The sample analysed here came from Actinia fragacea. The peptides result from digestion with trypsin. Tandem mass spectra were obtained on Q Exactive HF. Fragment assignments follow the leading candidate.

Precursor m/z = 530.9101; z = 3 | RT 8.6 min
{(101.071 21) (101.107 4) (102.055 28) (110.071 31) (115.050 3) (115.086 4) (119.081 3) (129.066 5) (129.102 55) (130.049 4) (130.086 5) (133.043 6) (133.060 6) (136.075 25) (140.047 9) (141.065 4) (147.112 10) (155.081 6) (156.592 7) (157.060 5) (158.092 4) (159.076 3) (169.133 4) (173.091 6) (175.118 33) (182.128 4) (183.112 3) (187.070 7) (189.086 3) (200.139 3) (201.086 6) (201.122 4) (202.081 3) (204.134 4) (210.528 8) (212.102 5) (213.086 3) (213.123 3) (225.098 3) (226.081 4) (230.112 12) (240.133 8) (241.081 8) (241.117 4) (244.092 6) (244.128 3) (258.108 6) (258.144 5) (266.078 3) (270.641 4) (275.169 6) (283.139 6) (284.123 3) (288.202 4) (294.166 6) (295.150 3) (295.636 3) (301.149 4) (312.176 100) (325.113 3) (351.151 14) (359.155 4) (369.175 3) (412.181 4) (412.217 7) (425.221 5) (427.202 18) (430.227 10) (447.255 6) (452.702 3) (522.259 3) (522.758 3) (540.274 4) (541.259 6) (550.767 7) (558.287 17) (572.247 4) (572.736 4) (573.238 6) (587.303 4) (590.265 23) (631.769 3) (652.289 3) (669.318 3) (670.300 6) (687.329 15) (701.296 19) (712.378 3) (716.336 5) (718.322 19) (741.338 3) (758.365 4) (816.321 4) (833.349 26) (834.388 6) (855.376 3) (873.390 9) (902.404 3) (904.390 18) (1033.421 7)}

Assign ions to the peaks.
Q immonium at 101.071, a1 at 101.107, E immonium at 102.055, H immonium at 110.071, Y immonium at 136.075, int. AT-H2O at 155.081, y2++ at 156.592, y1-NH3 at 158.092, int. AD-CO at 159.076, int. AT at 173.091, y1 at 175.118, int. AD at 187.070, int. EA at 201.086, int. TQ-H2O at 212.102, int. TQ at 230.112, b2-H2O at 240.133, b2-NH3 at 241.117, int. DQ at 244.092, int. QE at 258.108, b2 at 258.144, b5-H2O++ at 270.641, int. ATQ-H2O at 283.139, y2-H2O at 294.166, y2-NH3 at 295.150, y4++ at 295.636, int. ATQ at 301.149, y2 at 312.176, y5-NH3++ at 351.151, int. TQE at 359.155, b4-H2O at 412.217, y3 at 427.202, b4 at 430.227, b5-H2O at 540.274, b5-NH3 at 541.259, b5 at 558.287, y9-NH3++ at 572.736, y4-NH3 at 573.238, y4 at 590.265, y10++ at 631.769, b6-H2O at 669.318, b6-NH3 at 670.300, b6 at 687.329, y5-NH3 at 701.296, y5 at 718.322, b7-NH3 at 741.338, b7 at 758.365, y6-NH3 at 816.321, y6 at 833.349, b8-H2O at 855.376, b8 at 873.390, y7 at 904.390, y8 at 1033.421

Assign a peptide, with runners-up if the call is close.
KEATQEADQYDHR
How sure: 99%